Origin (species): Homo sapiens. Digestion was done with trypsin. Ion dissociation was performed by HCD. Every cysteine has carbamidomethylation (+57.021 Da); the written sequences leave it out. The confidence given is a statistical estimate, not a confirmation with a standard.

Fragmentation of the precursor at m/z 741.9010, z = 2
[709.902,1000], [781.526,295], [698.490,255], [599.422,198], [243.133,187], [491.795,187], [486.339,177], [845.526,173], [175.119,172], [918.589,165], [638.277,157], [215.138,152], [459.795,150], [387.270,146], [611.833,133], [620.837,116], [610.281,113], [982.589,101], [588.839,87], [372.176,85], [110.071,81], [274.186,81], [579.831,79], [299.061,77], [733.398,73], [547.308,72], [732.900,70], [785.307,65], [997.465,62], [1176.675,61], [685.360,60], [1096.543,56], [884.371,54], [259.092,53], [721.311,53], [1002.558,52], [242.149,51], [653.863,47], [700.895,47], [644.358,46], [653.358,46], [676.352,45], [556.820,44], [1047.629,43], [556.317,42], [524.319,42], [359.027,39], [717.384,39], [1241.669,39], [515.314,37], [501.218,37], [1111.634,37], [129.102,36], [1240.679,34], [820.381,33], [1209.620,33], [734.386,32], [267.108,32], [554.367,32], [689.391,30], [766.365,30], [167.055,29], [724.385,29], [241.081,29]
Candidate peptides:
- LEEEHM[Oxidation]VIVIVR | 0.99
Mods: oxidation on M6
Molecular formula: C65H111N17O20S
Calculated mass: 1481.7912 Da
Backbone bonds with an ion: 11 of 11
Precursor neutral mass: 1481.787 Da
Residues whose order the peaks leave open: none
What each peak is: 709.902 -> precursor-CH4SO++, 781.526 -> y(7)-CH4SO+, 698.490 -> y(6)+, 599.422 -> y(5)+, 243.133 -> b(2)+, 491.795 -> y(8)++, 486.339 -> y(4)+, 845.526 -> y(7)+, 175.119 -> y(1)+, 918.589 -> y(8)-CH4SO+, 638.277 -> b(5)+, 215.138 -> a(2)+, 459.795 -> y(8)-CH4SO++, 387.270 -> y(3)+, 611.833 -> y(10)-H2O++, 620.837 -> y(10)++, 610.281 -> a(5)+, 982.589 -> y(8)+, 588.839 -> y(10)-CH4SO++, 372.176 -> b(3)+, 110.071 -> immonium H, 274.186 -> y(2)+, 733.398 -> precursor-H2O++ iso1, 547.308 -> y(9)-H2O++, 732.900 -> precursor-H2O++, 785.307 -> b(6)+, 997.465 -> b(8)+, 1176.675 -> y(10)-CH4SO+, 685.360 -> y(11)++, 259.092 -> int. EE, 721.311 -> b(6)-CH4SO+, 653.863 -> y(11)-CH4SO++ iso1, 653.358 -> y(11)-CH4SO++, 676.352 -> y(11)-H2O++, 556.820 -> y(9)++ iso1, 1047.629 -> y(9)-CH4SO+, 556.317 -> y(9)++, 524.319 -> y(9)-CH4SO++, 501.218 -> b(4)+, 1111.634 -> y(9)+, 1240.679 -> y(10)+, 820.381 -> b(7)-CH4SO+, 1209.620 -> b(10)+, 267.108 -> int. EH, 241.081 -> int. EE-H2O